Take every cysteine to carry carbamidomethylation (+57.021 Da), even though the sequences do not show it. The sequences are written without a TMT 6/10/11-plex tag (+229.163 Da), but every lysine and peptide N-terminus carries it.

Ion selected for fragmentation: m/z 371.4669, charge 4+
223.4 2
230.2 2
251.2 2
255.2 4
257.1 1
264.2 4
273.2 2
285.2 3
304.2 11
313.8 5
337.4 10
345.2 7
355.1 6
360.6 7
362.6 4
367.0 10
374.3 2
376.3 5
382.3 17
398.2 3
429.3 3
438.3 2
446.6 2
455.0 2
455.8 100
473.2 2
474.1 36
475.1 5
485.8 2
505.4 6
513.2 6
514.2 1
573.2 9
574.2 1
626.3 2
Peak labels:
mz,ion
376.3,y1
513.2,y2
626.3,y3
382.3,y4^2+
455.8,y5^2+
304.2,y5^3+
505.4,y6^2+
337.4,y6^3+
345.2,b1
474.1,b2
573.2,b3
360.6,b4^2+
429.3,b5^2+
485.8,b6^2+
367.0,precursor-H2O^4+
475.1,b2 13C
514.2,y2 13C
574.2,b3 13C
Top candidate: DEVFHIHK (confidence 0.99)
Modified residues: only the fixed ones; Elemental formula: C63[13C]8H109N15[15N]2O17; Calculated monoisotopic mass: 1481.8396 Da; Mass error: -0.8 ppm; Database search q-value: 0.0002; Protein match: Nck-associated protein 1 (Nckap1, P28660); Residues: 298-305; Organism: Mus musculus; Neutral mass: 1481.838 Da

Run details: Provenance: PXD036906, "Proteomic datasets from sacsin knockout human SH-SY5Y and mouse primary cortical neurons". In terms of species, the sample is from Mus musculus. Enzyme: trypsin. Precursors were fragmented using CID. Low-resolution MS/MS; allow 0.5 m/z on fragment masses.